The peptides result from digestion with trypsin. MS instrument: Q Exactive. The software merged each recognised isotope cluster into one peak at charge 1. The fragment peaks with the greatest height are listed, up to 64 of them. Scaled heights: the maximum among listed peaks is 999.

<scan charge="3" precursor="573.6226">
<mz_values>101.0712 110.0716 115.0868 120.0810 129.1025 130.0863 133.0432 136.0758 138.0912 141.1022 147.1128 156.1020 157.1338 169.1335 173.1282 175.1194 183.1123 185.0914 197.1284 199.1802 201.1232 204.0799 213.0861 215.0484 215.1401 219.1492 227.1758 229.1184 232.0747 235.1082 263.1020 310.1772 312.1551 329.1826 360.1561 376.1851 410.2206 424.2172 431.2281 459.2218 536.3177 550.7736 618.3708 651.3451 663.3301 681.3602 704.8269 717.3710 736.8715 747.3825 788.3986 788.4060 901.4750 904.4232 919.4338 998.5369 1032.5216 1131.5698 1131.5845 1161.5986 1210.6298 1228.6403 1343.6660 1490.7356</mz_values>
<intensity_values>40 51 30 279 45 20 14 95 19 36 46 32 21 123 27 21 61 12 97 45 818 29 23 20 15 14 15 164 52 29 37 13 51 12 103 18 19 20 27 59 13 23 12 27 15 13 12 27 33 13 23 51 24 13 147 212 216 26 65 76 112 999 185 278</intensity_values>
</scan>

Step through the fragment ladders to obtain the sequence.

Precursor m/z 573.6226, charge 3+, neutral mass 1717.846 Da.

For the y series, read from the C-terminus and start from water plus a proton (19.018):
y1 147.1128: +128.0950 = K
y2 310.1772: +163.0644 = Y
y(n) 424.2172: +114.0400 = perhaps N, or G + G
y(n) 717.3710: +293.1538 = a gap that fits H + R (order open)
y(n) 919.4338: +202.0628 = a gap that fits A + M, or D + S (order open)
y(n) 1032.5216: +113.0878 = L/I
y(n) 1131.5845: +99.0629 = V
y(n) 1228.6403: +97.0558 = P
y(n) 1343.6660: +115.0257 = D
y(n) 1490.7356: +147.0696 = F
Between the last y ion and the whole peptide (MH+): 228.12 = a gap that fits D + L/I, or E + V (order open)

b-ion ladder, read starting at the N-terminus, from a single proton (1.007):
b2 229.1184: +228.1111 = a gap that fits D + L/I, or E + V, or M + P (order open)
b3 376.1851: +147.0667 = F

Together the steps give (228.1111 Da)FDPVL(202.0628 Da)(293.1538 Da)(114.0400 Da)YK, with each open stretch written as its mass. L = Leu or Ile.

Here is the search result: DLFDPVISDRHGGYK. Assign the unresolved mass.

228.1111 = DL (calculated 228.111)
202.0628 = SD (calculated 202.059)
293.1538 = RH (calculated 293.160)
114.0400 = GG (calculated 114.043)
Total: 1717.842 Da calculated, 1717.846 Da from the precursor.

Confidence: 99%
Identified fragments:
| m/z | ion |
|---|---|
| 147.1128 | y1 |
| 310.1772 | y2 |
| 424.2172 | y4 |
| 717.3710 | y6 |
| 919.4338 | y8 |
| 1032.5216 | y9 |
| 1131.5845 | y10 |
| 1228.6403 | y11 |
| 1343.6660 | y12 |
| 1490.7356 | y13 |
| 229.1184 | b2 |
| 376.1851 | b3 |
| 129.1025 | y1-H2O |
| 130.0863 | y1-NH3 |
| 1210.6298 | y11-H2O |
| 663.3301 | y12-H2O²⁺ |
| 736.8715 | y13-H2O²⁺ |
| 201.1232 | a2 |
| 169.1335 | internal PV-CO |
| 185.0914 | internal DP-CO |
| 197.1284 | internal PV |
| 213.0861 | internal DP |
| 235.1082 | internal FD-CO |
| 263.1020 | internal FD |
| 312.1551 | internal DPV |
| 360.1561 | internal FDP |
| 459.2218 | internal FDPV |
| 110.0716 | imm H |
| 120.0810 | imm F |
| 136.0758 | imm Y |